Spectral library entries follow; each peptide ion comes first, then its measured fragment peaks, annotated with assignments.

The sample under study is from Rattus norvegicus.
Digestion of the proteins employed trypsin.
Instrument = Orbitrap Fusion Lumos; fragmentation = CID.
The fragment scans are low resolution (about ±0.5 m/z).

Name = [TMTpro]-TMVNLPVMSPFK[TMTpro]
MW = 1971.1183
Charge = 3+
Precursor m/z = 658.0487
#mz	Int. [%]	Ion
348.28	36	y3++
391.71	12	y4++
415.21	12
451.31	27	y1
460.23	30
512.33	14
530.47	37	b7++
547.70	23
548.35	21
555.40	27	y7++
559.32	13
569.26	12
587.30	13
595.97	49	b8++
597.22	21
598.27	21
604.50	18
605.28	25
621.39	41
622.28	22
623.29	20
625.41	25
630.55	23	b9-H2O++
639.49	84	b9++
640.29	84
646.28	19
648.64	17
695.46	100	y3
696.44	22	y3 isotope
698.41	14
707.43	15
747.77	40
748.40	27
782.45	28	y4
830.96	13
834.39	13
863.49	54	b5
864.48	18	b5 isotope
1059.65	15	b7
1277.71	12	b9
//
Probability: 0.99

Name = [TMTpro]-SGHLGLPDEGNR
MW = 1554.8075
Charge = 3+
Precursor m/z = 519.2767
#mz	Int. [%]	Ion
279.74	14
281.07	42
293.71	30	b3++
323.26	4
344.29	13	y6++
346.21	3	y3
350.29	19	b4++
378.80	100	b5++
400.79	4	y7++
415.04	6
421.37	45	a2
435.34	79	b6++
449.26	9	b2
454.00	7
475.23	14	y4
476.26	3	y4 isotope
483.21	4
485.90	6	y9++
487.88	3
498.37	4
501.25	18
503.12	35
507.46	4
510.47	9
513.30	9	prec-H2O+++
541.45	10	b8++
586.31	25	b3
587.28	5	b3 isotope
590.24	4	y5
605.87	5	b9++
687.32	92	y6
688.27	25	y6 isotope
699.18	4
700.19	4
701.02	4
800.37	5	y7
857.38	25	y8
858.37	8	y8 isotope
869.43	5	b6
970.48	4	y9
//
Probability: 0.99

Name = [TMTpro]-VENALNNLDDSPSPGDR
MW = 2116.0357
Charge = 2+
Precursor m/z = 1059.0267
#mz	Int. [%]	Ion
404.31	8	b1
444.28	6	y4
533.36	8	b2
628.24	9	y6
647.37	7	b3
697.32	8	y7-H2O
715.30	100	y7
716.27	11	y7 isotope
718.40	14	b4
801.80	6
828.46	8
829.47	19
830.36	35	y8
831.43	18	b5
944.52	9
945.44	18	y9 or b6
1010.02	48
1010.87	5
1040.75	7
1041.76	16
1042.61	6
1050.22	19	prec-H2O++
1172.60	13	b8
1286.52	9	y12
1287.66	31	b9
1288.67	6	b9 isotope
1385.65	8	b10-NH3
1399.66	9	y13
1402.68	75	b10
1403.70	11	b10 isotope
1470.66	5	y14
1489.78	9	b11
1584.67	8	y15
1673.87	7	b13
1713.74	9	y16
1942.96	9	b16
1955.75	6
1956.85	6
1958.91	5
1960.15	6
//
Probability: 0.99

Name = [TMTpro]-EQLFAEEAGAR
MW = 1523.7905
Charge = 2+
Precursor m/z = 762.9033
#mz	Int. [%]	Ion
374.19	42	y4
434.19	38	b1
503.28	35	y5
562.32	23	b2
674.55	22
675.37	30	b3
676.39	25
677.47	18
678.42	27
703.37	19	y7
735.52	20
741.32	21
742.13	18
745.38	49
754.54	80
822.48	24	b4
823.42	22
848.45	22
850.37	23	y8
851.36	25
894.48	22
964.47	24
1022.56	26	b6
1023.56	45
1075.55	20
1091.56	18	y10
1092.57	54
1150.62	26
1151.61	21	b7
1152.59	44
1296.65	22
1351.75	19
1364.69	67
1365.67	100
1366.68	56
1367.72	61
1368.69	60
1369.69	99
1370.70	86
1371.66	51
//
Probability: 0.99